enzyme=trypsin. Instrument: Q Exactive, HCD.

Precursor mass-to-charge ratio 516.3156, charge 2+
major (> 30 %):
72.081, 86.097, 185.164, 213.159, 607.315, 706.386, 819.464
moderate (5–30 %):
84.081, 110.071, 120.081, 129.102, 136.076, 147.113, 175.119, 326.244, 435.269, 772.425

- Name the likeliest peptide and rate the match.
  VLLVGDFIR
Assignment confidence: 99%

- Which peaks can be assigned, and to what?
  m/z 86.10: immonium L/I
m/z 185.16: a2
m/z 213.16: b2
m/z 819.46: y7
m/z 72.08: immonium V
m/z 706.39: y6
m/z 607.32: y5
m/z 175.12: y1
m/z 120.08: immonium F
m/z 435.27: y3
m/z 326.24: b3